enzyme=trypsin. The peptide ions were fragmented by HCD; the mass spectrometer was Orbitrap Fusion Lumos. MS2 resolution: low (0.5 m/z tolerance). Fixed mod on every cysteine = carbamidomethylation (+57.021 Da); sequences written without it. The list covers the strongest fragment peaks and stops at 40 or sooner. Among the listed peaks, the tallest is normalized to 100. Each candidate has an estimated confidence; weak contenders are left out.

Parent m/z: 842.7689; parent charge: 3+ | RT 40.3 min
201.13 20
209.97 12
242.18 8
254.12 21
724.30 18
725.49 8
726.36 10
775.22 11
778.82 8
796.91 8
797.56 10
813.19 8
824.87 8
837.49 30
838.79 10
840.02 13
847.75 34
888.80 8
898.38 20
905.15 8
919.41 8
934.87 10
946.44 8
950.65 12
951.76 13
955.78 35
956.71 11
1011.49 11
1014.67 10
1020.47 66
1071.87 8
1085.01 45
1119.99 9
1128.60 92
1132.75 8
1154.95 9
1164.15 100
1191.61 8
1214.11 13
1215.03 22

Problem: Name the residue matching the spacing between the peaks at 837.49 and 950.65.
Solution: Observed difference: 113.16. Matching residue: leucine or isoleucine (L/I). Residue mass: 113.08.

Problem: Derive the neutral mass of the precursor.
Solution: Neutral mass: 2525.285 Da; formula: (m/z − 1.00728) × 3.

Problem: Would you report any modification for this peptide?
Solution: No.

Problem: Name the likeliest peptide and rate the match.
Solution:
1) VTASEEDTTAASTAKLLFETATLR	99%

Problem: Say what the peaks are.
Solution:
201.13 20 b_2
209.97 12 n/a
242.18 8 n/a
254.12 21 b_3-H2O
724.30 18 n/a
725.49 8 n/a
726.36 10 y_13++
775.22 11 n/a
778.82 8 n/a
796.91 8 y_15++
797.56 10 n/a
813.19 8 n/a
824.87 8 n/a
837.49 30 y_7
838.79 10 y_16-H2O++
840.02 13 n/a
847.75 34 y_16++
888.80 8 n/a
898.38 20 y_17++
905.15 8 n/a
919.41 8 b_18++
934.87 10 n/a
946.44 8 n/a
950.65 12 y_8
951.76 13 n/a
955.78 35 y_18++
956.71 11 n/a
1011.49 11 n/a
1014.67 10 n/a
1020.47 66 y_19++
1071.87 8 n/a
1085.01 45 y_20++
1119.99 9 n/a
1128.60 92 n/a
1132.75 8 n/a
1154.95 9 n/a
1164.15 100 n/a
1191.61 8 y_10
1214.11 13 y_23++
1215.03 22 n/a